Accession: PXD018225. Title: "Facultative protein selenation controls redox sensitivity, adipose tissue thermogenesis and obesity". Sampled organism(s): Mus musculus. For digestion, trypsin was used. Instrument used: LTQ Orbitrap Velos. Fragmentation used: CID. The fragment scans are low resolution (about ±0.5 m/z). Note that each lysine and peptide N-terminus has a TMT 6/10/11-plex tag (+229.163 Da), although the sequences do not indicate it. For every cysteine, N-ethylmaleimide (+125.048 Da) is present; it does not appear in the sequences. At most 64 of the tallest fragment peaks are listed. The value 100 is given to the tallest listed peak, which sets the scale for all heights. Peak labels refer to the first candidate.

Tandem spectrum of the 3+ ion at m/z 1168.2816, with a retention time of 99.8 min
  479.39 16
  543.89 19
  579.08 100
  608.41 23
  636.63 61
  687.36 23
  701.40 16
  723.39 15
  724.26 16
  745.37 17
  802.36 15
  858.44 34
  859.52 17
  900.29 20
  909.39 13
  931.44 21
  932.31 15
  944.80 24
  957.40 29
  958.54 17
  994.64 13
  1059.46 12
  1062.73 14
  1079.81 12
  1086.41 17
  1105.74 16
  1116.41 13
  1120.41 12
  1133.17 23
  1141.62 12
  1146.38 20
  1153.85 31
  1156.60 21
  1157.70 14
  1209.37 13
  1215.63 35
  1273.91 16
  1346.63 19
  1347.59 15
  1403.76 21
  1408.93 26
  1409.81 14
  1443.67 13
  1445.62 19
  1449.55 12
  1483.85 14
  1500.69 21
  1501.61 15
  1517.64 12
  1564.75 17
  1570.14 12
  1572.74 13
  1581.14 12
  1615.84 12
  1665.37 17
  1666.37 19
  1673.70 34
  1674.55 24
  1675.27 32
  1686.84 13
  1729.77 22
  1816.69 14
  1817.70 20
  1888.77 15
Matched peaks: 687.36: y(4) | 1156.60: y(10) | 579.08: y(10)++ | 636.63: y(11)++ +D | 1443.67: y(13) +GD | 1500.69: y(14) +G | 1729.77: y(17) +GTA | 1816.69: y(18) +S | 909.39: y(18)++ | 944.80: y(19)++ +A | 1209.37: y(24)++ | 1273.91: y(25)++ +E | 745.37: b(6) | 858.44: b(7) +L | 479.39: b(8)++ +V | 1086.41: b(9) +E | 543.89: b(9)++ | 1215.63: b(10) +E | 608.41: b(10)++ | 1346.63: b(11) +M | 1445.62: b(12) +V | 723.39: b(12)++ | 1615.84: b(14) +AV | 1686.84: b(15) +A | 1059.46: b(21)++ | 1116.41: b(22)++ +D | 1408.93: b(29)++ | 957.40: b(8) or b(18)-H2O++ | 859.52: b(7) M+1 | 1157.70: y(10) M+1 | 1347.59: b(11) M+1 | 1501.61: y(14) M+1
Call: GAQTGTLVEEMVAVASGTAGGDDGGAAGRPLTK
Match probability: 0.99
Precursor mass error: +2.6 ppm; Cleavages seen: 16 of 32; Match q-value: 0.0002; Precursor neutral mass: 3501.823 Da